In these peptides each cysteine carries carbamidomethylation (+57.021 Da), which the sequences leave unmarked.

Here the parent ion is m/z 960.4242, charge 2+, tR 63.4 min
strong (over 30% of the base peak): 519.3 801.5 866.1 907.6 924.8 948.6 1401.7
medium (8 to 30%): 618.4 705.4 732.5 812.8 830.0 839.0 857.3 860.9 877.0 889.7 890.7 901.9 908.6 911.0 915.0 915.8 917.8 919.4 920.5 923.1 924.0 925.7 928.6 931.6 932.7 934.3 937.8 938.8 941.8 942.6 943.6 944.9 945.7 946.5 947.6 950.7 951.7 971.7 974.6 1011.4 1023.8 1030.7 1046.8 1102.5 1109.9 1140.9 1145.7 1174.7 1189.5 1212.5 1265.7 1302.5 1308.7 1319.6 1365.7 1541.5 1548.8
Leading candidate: (ac)-M(ox)EPCELQNELVSAEGR
Confidence in the match: 99%
Next best: nothing close
Mods: acetylation on the N-terminus and oxidation on M1
Bonds covered: 8 of 15
Source protein: Guanine nucleotide exchange factor MSS4 (Rabif, Q91X96)
Location: 1-16
Organism: Mus musculus
Neutral mass: 1918.834 Da
Residues whose order the peaks leave open: P3-E5, N8-E9, S12-R16
Peak identities: [(519.3, "y5"), (618.4, "y6"), (705.4, "b5"), (801.5, "y14 2+"), (866.1, "y15 2+"), (974.6, "y9"), (1102.5, "y10"), (1189.5, "b9"), (1302.5, "b10"), (1401.7, "b11")]

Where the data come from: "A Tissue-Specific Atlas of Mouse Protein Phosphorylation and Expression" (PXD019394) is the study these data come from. The sample was sourced from Mus musculus. Sample conditions: run type: fraction series; material: brain; extract: whole proteome, in-gel tryptic digest; fraction: 12. enzyme=trypsin. Fragmentation: CID; instrument: LTQ Orbitrap. The fragment scans are low resolution (about ±0.5 m/z).